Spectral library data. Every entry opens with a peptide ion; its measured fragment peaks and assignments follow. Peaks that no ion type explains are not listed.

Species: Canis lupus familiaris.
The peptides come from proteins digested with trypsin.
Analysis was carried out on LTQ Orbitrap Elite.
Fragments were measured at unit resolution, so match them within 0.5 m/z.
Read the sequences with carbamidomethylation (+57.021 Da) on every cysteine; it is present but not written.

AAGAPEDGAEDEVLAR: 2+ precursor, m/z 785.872
271.18: I = 3 (b4)
342.13: I = 8 (y3-NH3)
612.32: I = 4 (b7)
650.82: I = 100 (y12(2+))
702.43: I = 5 (y6)
740.26: I = 5 (b9)
750.43: I = 5 (y15(2+))
776.58: I = 21 (parent-H2O(2+))
831.44: I = 8 (y7)
959.57: I = 12 (y9)
1074.52: I = 7 (y10)
1212.52: I = 7 (b13)
1300.53: I = 42 (y12)
1301.49: I = 11 (y12 iso1)
1325.61: I = 5 (b14)
Assignment confidence: confident

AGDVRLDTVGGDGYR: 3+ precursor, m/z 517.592
312.75: I = 9 (y6(2+))
362.35: I = 8 (y7(2+))
395.19: I = 10 (y3)
396.17: I = 3 (y3 iso1)
455.41: I = 47 (b9-H2O(2+))
464.34: I = 31 (b9(2+))
492.91: I = 23 (b10(2+))
499.36: I = 6 (b5)
510.17: I = 5 (y4)
567.28: I = 15 (y5)
568.18: I = 7 (y5 iso1)
604.82: I = 5 (y11(2+))
624.22: I = 100 (y6)
625.29: I = 25 (y6 iso1)
654.41: I = 3 (y12(2+))
712.08: I = 10 (y13(2+))
723.33: I = 6 (y7)
727.43: I = 5 (b7)
828.53: I = 11 (b8)
829.45: I = 6 (b8 iso1)
927.51: I = 4 (b9)
Assignment confidence: confident

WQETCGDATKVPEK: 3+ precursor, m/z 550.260
298.12: I = 16 (b2-NH3)
315.12: I = 18 (b2)
373.27: I = 10 (y3)
386.93: I = 19 (y7(2+))
472.46: I = 8 (y4)
482.50: I = 29 (y13-H2O(3+))
600.38: I = 6 (y5)
603.53: I = 34 (y11(2+))
658.91: I = 35 (y12-H2O(2+))
667.74: I = 100 (y12(2+))
701.48: I = 18 (y6)
723.24: I = 55 (y13-H2O(2+) or y13-NH3(2+))
732.12: I = 33 (y13(2+))
Assignment confidence: confident

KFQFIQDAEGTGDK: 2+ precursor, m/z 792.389
259.20: I = 13 (b2-NH3)
262.08: I = 11 (y2)
276.11: I = 16 (b2)
319.10: I = 11 (y3)
386.20: I = 15 (b3-H2O)
460.23: I = 11 (y5-NH3)
477.26: I = 43 (y5)
588.33: I = 13 (y6-H2O)
647.39: I = 12 (b5-NH3)
664.47: I = 13 (b5)
677.21: I = 81 (y7)
678.06: I = 15 (y7 iso1)
774.49: I = 98 (b6-H2O)
775.44: I = 41 (b6-H2O iso1)
783.23: I = 37 (parent-H2O(2+))
903.38: I = 34 (y9-NH3)
907.54: I = 41 (b7)
908.47: I = 16 (b7 iso1)
920.52: I = 41 (y9)
1033.53: I = 64 (y10)
1107.61: I = 29 (b9)
1180.57: I = 100 (y11)
1181.54: I = 35 (y11 iso1)
1265.63: I = 12 (b11)
1291.65: I = 25 (y12-NH3)
1308.68: I = 46 (y12)
1455.74: I = 31 (y13)
1456.66: I = 12 (y13 iso1)
Assignment confidence: confident